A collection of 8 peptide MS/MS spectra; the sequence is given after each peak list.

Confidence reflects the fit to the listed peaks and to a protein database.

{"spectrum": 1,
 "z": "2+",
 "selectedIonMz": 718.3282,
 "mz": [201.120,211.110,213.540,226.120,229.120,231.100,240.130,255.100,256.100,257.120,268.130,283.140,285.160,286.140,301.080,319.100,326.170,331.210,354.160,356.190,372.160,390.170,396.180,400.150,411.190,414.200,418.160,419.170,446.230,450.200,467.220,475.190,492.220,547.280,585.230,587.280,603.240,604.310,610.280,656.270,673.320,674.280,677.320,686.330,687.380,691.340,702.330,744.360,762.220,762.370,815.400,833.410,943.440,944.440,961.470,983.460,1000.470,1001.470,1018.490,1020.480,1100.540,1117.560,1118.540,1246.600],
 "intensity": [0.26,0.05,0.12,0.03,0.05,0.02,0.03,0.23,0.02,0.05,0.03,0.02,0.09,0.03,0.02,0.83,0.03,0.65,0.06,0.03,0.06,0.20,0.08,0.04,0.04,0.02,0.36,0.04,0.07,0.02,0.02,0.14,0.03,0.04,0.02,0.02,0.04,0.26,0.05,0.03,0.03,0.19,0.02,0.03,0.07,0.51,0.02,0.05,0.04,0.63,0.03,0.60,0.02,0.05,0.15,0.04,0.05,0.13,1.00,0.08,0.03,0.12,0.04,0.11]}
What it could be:
1. (ac)-M(ox)EVGQAASGTDGVR	0.99
Ions assigned:
331.210 → y3
446.230 → y4
547.280 → y5
604.310 → y6
691.340 → y7
762.370 → y8
833.410 → y9
961.470 → y10
1018.490 → y11
1117.560 → y12
1246.600 → y13
319.100 → b2
418.160 → b3
475.190 → b4
603.240 → b5
674.280 → b6
587.280 → y6-NH3
673.320 → y7-H2O
744.360 → y8-H2O
815.400 → y9-H2O
944.440 → y10-NH3
1000.470 → y11-H2O
1001.470 → y11-NH3
1100.540 → y12-NH3
301.080 → b2-H2O
400.150 → b3-H2O
411.190 → b4-CH4SO
585.230 → b5-H2O
610.280 → b6-CH4SO
656.270 → b6-H2O
390.170 → a3
686.330 → precursor-CH4SO^2
229.120 → int EV
268.130 → int EVG-H2O
286.140 → int EVG
356.190 → int VGQA
414.200 → int EVGQ

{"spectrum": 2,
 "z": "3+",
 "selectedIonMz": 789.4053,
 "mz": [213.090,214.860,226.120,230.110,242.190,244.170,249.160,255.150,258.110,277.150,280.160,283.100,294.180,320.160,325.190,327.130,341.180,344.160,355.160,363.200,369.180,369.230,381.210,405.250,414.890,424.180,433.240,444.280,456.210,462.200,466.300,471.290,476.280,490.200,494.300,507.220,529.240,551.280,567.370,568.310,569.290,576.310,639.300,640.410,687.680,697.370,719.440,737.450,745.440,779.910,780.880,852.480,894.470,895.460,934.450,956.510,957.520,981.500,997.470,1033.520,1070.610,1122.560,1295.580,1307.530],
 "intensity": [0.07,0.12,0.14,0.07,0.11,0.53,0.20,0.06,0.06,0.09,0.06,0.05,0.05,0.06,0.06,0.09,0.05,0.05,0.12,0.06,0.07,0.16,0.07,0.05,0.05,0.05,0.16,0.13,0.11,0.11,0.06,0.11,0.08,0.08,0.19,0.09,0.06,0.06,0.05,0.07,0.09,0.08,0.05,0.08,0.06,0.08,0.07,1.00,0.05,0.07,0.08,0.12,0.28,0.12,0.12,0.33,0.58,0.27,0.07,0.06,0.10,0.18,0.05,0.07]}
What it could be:
1. LKPQETLQENGM(ox)EDPPVSLPK	0.90
Ions assigned:
244.170 → y2
444.280 → y4
640.410 → y6
737.450 → y7
369.230 → y7^2
852.480 → y8
242.190 → b2
719.440 → y7-H2O
294.180 → int PPV
355.160 → int PQE
381.210 → int PPVS
456.210 → int PQET
569.290 → int PQETL

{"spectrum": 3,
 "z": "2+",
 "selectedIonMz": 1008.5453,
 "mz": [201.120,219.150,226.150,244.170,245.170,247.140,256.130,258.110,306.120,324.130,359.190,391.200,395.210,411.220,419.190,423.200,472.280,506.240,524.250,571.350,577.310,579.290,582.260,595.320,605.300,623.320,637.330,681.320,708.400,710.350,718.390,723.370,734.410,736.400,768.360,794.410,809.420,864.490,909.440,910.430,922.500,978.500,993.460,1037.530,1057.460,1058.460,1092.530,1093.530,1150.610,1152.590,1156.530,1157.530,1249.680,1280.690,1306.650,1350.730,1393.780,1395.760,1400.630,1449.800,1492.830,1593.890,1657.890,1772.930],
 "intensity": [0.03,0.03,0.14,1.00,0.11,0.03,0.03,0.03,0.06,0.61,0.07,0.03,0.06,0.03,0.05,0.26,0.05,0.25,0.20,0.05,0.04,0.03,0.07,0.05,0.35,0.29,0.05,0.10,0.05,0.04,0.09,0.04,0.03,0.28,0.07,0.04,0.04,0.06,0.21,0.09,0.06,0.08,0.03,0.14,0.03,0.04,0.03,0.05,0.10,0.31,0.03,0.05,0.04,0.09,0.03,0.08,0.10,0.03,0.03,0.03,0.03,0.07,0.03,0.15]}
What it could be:
1. GHEVTVLKPSAYYVLDPK	0.99
Ions assigned:
244.170 → y2
359.190 → y3
472.280 → y4
571.350 → y5
734.410 → y6
1152.590 → y10
1280.690 → y11
1393.780 → y12
1492.830 → y13
1593.890 → y14
324.130 → b3
423.200 → b4
524.250 → b5
623.320 → b6
736.400 → b7
864.490 → b8
723.370 → b13^2
1657.890 → b15
1772.930 → b16
1037.530 → y9-H2O
306.120 → b3-H2O
506.240 → b5-H2O
605.300 → b6-H2O
718.390 → b7-H2O
595.320 → a6
708.400 → a7
256.130 → int PSA
419.190 → int PSAY
582.260 → int PSAYY

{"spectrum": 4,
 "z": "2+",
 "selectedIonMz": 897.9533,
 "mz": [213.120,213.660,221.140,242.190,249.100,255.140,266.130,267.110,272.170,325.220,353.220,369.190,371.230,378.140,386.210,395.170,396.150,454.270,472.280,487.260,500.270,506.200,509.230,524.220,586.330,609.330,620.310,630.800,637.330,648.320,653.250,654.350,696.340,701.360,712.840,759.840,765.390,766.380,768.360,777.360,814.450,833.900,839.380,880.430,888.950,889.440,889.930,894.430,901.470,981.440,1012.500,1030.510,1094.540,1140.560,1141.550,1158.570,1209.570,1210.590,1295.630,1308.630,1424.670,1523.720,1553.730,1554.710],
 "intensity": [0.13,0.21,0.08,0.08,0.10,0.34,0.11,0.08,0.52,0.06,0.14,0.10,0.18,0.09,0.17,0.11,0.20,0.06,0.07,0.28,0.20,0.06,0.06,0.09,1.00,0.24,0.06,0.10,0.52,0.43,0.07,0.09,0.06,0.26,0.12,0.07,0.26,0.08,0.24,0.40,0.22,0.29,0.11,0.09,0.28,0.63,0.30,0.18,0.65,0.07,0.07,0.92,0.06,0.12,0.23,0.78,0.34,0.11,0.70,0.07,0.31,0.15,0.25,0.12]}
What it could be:
1. KIEEHQESLDVTNPR	0.99
Ions assigned:
272.170 → y2
386.210 → y3
487.260 → y4
586.330 → y5
701.360 → y6
814.450 → y7
901.470 → y8
1030.510 → y9
1158.570 → y10
1295.630 → y11
648.320 → y11^2
1424.670 → y12
712.840 → y12^2
1553.730 → y13
777.360 → y13^2
833.900 → y14^2
242.190 → b2
371.230 → b3
500.270 → b4
637.330 → b5
765.390 → b6
894.430 → b7
1094.540 → b9
1209.570 → b10
1308.630 → b11
1523.720 → b13
369.190 → y3-NH3
1012.500 → y9-H2O
1140.560 → y10-H2O
1141.550 → y10-NH3
768.360 → y13-H2O^2
353.220 → b3-H2O
620.310 → b5-NH3
696.340 → b12-H2O^2
609.330 → a5
888.950 → precursor-H2O^2
889.440 → precursor-NH3^2
267.110 → int EH
378.140 → int EEH-H2O
396.150 → int EEH
509.230 → int IEEH

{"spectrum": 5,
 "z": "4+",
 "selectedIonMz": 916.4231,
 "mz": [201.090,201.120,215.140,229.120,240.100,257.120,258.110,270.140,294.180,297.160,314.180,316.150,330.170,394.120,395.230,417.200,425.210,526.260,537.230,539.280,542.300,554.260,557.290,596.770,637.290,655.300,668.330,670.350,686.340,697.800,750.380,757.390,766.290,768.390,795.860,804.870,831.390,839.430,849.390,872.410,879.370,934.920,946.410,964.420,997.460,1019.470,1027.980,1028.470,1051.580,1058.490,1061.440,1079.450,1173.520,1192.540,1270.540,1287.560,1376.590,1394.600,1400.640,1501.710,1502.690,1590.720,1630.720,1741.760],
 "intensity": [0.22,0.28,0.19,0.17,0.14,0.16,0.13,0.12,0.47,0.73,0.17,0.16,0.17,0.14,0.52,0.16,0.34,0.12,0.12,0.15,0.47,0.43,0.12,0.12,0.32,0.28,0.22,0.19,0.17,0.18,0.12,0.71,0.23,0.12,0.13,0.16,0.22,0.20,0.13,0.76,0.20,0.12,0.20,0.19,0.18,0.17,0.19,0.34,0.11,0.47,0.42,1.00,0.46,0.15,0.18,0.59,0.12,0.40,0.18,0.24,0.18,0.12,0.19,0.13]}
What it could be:
1. EALKDEYDDLSDLTPAQQETLNDWDSQFTFK	0.99
Ions assigned:
294.180 → y2
395.230 → y3
542.300 → y4
670.350 → y5
757.390 → y6
872.410 → y7
1058.490 → y8
1173.520 → y9
1287.560 → y10
1400.640 → y11
1501.710 → y12
1630.720 → y13
1027.980 → y17^2
201.090 → b2
557.290 → b5
686.340 → b6
849.390 → b7
425.210 → b7^2
964.420 → b8
1079.450 → b9
1192.540 → b10
596.770 → b10^2
1394.600 → b12
697.800 → b12^2
804.870 → b14^2
1270.540 → y10-NH3
1741.760 → y14-NH3
934.920 → y15-H2O^2
1019.470 → y17-NH3^2
539.280 → b5-H2O
270.140 → b5-H2O^2
668.330 → b6-H2O
831.390 → b7-H2O
946.410 → b8-H2O
1061.440 → b9-H2O
1376.590 → b12-H2O
1590.720 → b14-H2O
795.860 → b14-H2O^2
215.140 → int LT
229.120 → int DL
258.110 → int QE
316.150 → int DLS
417.200 → int SDLT
655.300 → int PAQQET

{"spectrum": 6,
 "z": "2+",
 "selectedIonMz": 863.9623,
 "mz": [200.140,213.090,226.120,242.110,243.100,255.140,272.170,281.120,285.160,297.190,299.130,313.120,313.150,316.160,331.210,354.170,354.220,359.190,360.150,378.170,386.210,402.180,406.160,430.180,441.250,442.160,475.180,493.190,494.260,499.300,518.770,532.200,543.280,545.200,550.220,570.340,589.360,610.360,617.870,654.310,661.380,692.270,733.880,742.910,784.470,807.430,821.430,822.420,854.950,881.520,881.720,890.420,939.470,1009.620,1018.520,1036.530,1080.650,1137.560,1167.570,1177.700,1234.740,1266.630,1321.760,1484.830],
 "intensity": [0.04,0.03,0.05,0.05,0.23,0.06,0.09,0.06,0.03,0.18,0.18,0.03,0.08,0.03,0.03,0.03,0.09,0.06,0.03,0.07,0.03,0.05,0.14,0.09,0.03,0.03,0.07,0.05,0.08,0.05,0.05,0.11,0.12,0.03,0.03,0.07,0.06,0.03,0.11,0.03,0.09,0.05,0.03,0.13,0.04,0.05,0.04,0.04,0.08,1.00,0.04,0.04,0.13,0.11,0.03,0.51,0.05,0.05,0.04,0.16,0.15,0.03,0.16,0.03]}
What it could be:
1. (ac)-AEYSGPAKPTLALNPR	0.99
Ions assigned:
272.170 → y2
386.210 → y3
499.300 → y4
570.340 → y5
784.470 → y7
881.520 → y8
1009.620 → y9
1080.650 → y10
1177.700 → y11
589.360 → y11^2
1234.740 → y12
617.870 → y12^2
1321.760 → y13
661.380 → y13^2
1484.830 → y14
742.910 → y14^2
807.430 → y15^2
243.100 → b2
406.160 → b3
493.190 → b4
550.220 → b5
475.180 → b4-H2O
532.200 → b5-H2O
378.170 → a3
854.950 → precursor-H2O^2
200.140 → int AK
226.120 → int GPA
297.190 → int PAK
313.150 → int SGPA
610.360 → int PTLALN

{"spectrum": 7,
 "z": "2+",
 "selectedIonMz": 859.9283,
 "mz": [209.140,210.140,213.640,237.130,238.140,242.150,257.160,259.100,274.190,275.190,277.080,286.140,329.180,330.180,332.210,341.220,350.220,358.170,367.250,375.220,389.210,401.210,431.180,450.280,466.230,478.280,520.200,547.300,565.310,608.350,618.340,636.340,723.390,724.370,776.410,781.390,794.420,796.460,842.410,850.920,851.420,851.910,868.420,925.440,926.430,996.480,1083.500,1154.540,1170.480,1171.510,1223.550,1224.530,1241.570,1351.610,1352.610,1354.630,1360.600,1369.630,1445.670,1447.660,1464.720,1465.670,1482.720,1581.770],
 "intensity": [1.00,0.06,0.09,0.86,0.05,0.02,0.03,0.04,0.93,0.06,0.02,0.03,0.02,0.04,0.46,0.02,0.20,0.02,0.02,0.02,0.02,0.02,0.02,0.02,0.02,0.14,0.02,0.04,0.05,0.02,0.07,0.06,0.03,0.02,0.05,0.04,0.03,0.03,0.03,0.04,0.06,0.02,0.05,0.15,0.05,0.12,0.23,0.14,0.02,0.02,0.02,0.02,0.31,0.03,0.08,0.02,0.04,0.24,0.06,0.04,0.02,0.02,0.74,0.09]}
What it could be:
1. HVLQSASAGSGSFTDVR	0.99
Ions assigned:
274.190 → y2
389.210 → y3
724.370 → y6
781.390 → y7
868.420 → y8
925.440 → y9
996.480 → y10
1083.500 → y11
1154.540 → y12
1241.570 → y13
1369.630 → y14
1482.720 → y15
1581.770 → y16
237.130 → b2
350.220 → b3
478.280 → b4
565.310 → b5
636.340 → b6
723.390 → b7
794.420 → b8
851.420 → b9
1445.670 → b15
257.160 → y2-NH3
1223.550 → y13-H2O
1224.530 → y13-NH3
1351.610 → y14-H2O
1352.610 → y14-NH3
1464.720 → y15-H2O
1465.670 → y15-NH3
332.210 → b3-H2O
547.300 → b5-H2O
618.340 → b6-H2O
776.410 → b8-H2O
209.140 → a2
450.280 → a4
608.350 → a6
850.920 → precursor-H2O^2
242.150 → int LQ
329.180 → int LQS
341.220 → int VLQ

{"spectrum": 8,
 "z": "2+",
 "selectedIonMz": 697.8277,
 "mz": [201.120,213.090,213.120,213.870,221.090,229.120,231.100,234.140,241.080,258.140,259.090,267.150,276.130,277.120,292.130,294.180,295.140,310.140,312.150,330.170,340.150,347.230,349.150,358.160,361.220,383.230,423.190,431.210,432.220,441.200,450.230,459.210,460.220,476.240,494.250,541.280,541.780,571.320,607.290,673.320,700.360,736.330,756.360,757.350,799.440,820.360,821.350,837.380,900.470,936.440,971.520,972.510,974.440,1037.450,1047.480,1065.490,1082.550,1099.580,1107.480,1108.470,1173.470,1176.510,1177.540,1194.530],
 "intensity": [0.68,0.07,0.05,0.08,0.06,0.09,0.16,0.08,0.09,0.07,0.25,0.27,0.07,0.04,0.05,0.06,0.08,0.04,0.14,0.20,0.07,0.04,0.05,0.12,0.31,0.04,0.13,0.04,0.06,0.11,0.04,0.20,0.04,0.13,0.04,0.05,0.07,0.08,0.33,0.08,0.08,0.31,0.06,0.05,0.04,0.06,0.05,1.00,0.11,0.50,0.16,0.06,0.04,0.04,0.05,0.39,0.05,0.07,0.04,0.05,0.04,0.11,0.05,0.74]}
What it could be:
1. TVEEVTEMDSVR	0.99
Ions assigned:
361.220 → y3
476.240 → y4
607.290 → y5
736.330 → y6
837.380 → y7
936.440 → y8
1065.490 → y9
1194.530 → y10
201.120 → b2
330.170 → b3
459.210 → b4
820.360 → y7-NH3
460.220 → y8-NH3^2
1047.480 → y9-H2O
1176.510 → y10-H2O
441.200 → b4-H2O
229.120 → int VE
231.100 → int TE
340.150 → int VEE-H2O
358.160 → int VEE

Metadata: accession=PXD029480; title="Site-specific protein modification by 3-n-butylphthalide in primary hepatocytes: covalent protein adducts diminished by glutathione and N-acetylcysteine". Taxonomy: Rattus norvegicus. The study compares the hepatotoxicity of 3-n-butylphthalide and its major metabolites in primary human and rat hepatocytes, and maps covalent protein adducts formed by the reactive metabolite 3-OH-NBP. It also tests whether glutathione or N-acetylcysteine reduces these adducts. The single deposited run appears to be a control sample from rat hepatocytes. Digestion protease: trypsin. The instrument was Q Exactive HF-X.